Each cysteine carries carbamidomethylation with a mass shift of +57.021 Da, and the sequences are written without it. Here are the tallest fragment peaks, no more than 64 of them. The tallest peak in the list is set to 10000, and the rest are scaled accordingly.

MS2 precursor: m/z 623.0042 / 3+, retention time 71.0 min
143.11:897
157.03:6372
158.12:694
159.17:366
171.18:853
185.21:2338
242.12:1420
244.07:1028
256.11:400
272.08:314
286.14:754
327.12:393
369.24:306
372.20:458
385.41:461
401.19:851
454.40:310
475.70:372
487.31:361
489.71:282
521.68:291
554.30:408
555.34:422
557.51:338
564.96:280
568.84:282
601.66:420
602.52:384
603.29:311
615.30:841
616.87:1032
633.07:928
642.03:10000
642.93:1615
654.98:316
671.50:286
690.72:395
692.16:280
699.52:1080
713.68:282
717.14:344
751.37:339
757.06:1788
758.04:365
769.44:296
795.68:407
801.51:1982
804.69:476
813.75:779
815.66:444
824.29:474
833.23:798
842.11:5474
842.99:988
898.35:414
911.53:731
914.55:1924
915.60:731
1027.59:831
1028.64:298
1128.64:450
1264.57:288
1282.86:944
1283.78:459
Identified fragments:
244.07 y2 +PK
372.20 y3 +K
487.31 y4 +D
615.30 y5 +Q
801.51 y6 +W
401.19 y6 2+
914.55 y7 +L
1027.59 y8 +I
1128.64 y9 +T
564.96 y9 2+
1282.86 y11 +PG
642.03 y11 2+
699.52 y12 2+ +D
757.06 y13 2+ +D
813.75 y14 2+ +L
842.11 y15 2+ +G
185.21 b2 +AL
242.12 b3 +G
633.07 y11-H2O 2+
157.03 a2
915.60 y7 isotope
1028.64 y8 isotope
1283.78 y11 isotope
Match: ALGLDDPGTILWQDKPK
Estimated probability: 0.99
Modified residues: none; Molecular formula: C85H135N21O26; Theoretical neutral mass: 1865.9887 Da; Precursor error: +1.1 ppm; Backbone bonds with an ion: 13 of 16; Protein match: Methanol dehydrogenase, alpha subunit (mxaF, A0A1P8QPB7); Species: Methylorubrum extorquens

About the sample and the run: The sample derives from Methylorubrum extorquens PA1. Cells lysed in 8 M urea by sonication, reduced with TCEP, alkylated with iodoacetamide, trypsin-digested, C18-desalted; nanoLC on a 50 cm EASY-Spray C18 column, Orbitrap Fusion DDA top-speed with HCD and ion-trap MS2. Conditions of this sample: strain: PA1; material: bacterial cells. Protease for the digest: trypsin. The peptide ions were fragmented by HCD; the mass spectrometer was Orbitrap Fusion. Fragment m/z values are accurate only to about 0.5.